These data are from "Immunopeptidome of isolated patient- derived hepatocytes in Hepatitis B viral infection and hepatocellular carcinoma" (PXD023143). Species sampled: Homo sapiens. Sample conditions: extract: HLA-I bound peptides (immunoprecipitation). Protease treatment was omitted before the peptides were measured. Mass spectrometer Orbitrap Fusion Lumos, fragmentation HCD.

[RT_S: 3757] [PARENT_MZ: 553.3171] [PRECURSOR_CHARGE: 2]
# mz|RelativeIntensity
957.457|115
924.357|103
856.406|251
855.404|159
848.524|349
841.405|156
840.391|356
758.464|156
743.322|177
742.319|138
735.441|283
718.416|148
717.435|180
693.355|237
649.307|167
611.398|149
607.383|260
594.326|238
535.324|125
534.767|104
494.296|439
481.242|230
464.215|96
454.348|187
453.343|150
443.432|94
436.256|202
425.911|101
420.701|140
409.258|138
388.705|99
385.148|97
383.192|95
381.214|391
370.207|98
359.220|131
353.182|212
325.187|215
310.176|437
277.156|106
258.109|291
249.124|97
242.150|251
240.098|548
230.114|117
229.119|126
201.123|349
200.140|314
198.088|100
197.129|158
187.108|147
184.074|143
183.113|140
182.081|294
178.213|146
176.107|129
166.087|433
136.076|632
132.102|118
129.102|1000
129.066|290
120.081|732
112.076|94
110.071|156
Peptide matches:
* EQIQILAKY - 99%
Modified residues: none | Molecular formula: C51H84N12O15 | Theoretical neutral mass: 1104.6179 Da | Error: +1.6 ppm | Protein match: Transcription regulator protein BACH1 (BACH1, O14867) | Location: 633-641 | Organism: Homo sapiens | Measured neutral mass: 1104.620 Da
Fragment matches:
m/z 136.076: Imm-Y
m/z 182.081: y1
m/z 230.114: a2
m/z 240.098: b2-H2O
m/z 258.109: b2
m/z 310.176: y2
m/z 353.182: b3-H2O
m/z 370.207: int QIQ
m/z 381.214: y3
m/z 481.242: b4-H2O
m/z 494.296: y4
m/z 594.326: b5-H2O
m/z 607.383: y5
m/z 718.416: y6-NH3
m/z 735.441: y6
m/z 848.524: y7